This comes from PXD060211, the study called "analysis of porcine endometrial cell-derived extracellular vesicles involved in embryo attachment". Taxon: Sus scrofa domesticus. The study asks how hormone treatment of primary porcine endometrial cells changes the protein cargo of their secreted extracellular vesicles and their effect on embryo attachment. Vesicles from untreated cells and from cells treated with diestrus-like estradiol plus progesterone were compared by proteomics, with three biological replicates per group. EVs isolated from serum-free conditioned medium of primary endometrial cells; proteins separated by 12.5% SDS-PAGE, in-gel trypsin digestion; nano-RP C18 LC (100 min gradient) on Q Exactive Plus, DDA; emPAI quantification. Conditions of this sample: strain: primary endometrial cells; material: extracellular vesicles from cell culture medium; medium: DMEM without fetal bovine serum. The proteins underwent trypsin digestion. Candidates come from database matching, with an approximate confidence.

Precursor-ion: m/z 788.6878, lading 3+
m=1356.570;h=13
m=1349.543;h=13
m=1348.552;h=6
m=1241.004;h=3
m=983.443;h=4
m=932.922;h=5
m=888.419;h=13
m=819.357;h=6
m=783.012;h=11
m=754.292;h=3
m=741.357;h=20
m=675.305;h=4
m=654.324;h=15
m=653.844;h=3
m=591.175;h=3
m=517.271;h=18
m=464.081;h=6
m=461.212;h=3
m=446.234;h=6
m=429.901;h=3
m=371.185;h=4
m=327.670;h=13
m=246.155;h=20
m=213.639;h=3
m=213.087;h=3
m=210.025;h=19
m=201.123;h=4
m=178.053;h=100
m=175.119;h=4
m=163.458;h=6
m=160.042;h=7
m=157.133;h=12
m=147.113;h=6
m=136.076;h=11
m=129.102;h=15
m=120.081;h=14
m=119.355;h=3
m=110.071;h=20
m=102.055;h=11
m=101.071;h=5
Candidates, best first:
1) (-17.03)-QTEGTYRPSSEEQFSHAAEAR (prob. 0.99)
Molecular formula: C99H146N30O38
Calculated monoisotopic mass: 2363.0414 Da
Intensity explained: 48%
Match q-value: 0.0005
Source protein: Crumbs cell polarity complex component 3 (CRB3, A0A8W4FB33)
Assignments:
m=1356.570;h=13 unassigned
m=1349.543;h=13 unassigned
m=1348.552;h=6 b12
m=1241.004;h=3 unassigned
m=983.443;h=4 y17^2+
m=932.922;h=5 y16^2+
m=888.419;h=13 y8
m=819.357;h=6 b7
m=783.012;h=11 parent-17^3+
m=754.292;h=3 unassigned
m=741.357;h=20 y7
m=675.305;h=4 unassigned
m=654.324;h=15 y6
m=653.844;h=3 unassigned
m=591.175;h=3 unassigned
m=517.271;h=18 y5
m=464.081;h=6 unassigned
m=461.212;h=3 unassigned
m=446.234;h=6 y4
m=429.901;h=3 unassigned
m=371.185;h=4 y7^2+
m=327.670;h=13 y6^2+
m=246.155;h=20 y2
m=213.639;h=3 unassigned
m=213.087;h=3 b2
m=210.025;h=19 unassigned
m=201.123;h=4 unassigned
m=178.053;h=100 unassigned
m=175.119;h=4 y1
m=163.458;h=6 unassigned
m=160.042;h=7 unassigned
m=157.133;h=12 unassigned
m=147.113;h=6 unassigned
m=136.076;h=11 imm. Y
m=129.102;h=15 unassigned
m=120.081;h=14 imm. F
m=119.355;h=3 unassigned
m=110.071;h=20 imm. H
m=102.055;h=11 imm. E
m=101.071;h=5 imm. Q